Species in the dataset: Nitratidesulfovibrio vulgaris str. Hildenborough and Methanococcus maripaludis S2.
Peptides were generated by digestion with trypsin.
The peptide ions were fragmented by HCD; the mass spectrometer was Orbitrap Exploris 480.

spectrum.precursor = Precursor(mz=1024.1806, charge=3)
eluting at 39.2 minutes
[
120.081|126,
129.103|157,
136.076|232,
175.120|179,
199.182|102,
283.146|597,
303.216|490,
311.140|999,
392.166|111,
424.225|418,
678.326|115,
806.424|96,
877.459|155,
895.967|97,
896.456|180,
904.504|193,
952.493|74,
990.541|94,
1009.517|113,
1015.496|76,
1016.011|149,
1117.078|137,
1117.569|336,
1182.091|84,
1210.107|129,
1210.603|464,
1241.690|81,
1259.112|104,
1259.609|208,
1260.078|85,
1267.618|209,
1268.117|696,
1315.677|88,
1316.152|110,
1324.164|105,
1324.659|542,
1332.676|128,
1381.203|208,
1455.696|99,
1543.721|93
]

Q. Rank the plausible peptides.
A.
1) FYIIDGESQNLTEVNDEIIAKMEDKR (0.99)

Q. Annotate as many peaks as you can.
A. y1 (175.120) | y2 (303.216) | y5 (678.326) | y6 (806.424) | y7 (877.459) | y8 (990.541) | y15^2 (895.967) | y16^2 (952.493) | y17^2 (1009.517) | y19^2 (1117.078) | y21^2 (1210.107) | y22^2 (1267.618) | y23^2 (1324.164) | b2 (311.140) | b3 (424.225) | y22-NH3^2 (1259.112) | a2 (283.146) | imm F (120.081) | imm Y (136.076) | y22-NH3^2 isotope (1259.609)

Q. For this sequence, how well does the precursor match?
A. Calculated m/z: 1024.1728; error: +7.6 ppm.

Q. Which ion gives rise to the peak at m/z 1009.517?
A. At m/z 1009.517 the ion is y17^2, which denotes the last 17 residues (NLTEVNDEIIAKMEDKR), charge 2+.

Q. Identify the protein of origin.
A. Threonine--tRNA ligase (thrS, Q6M057, Methanococcus maripaludis), residues 152 to 177.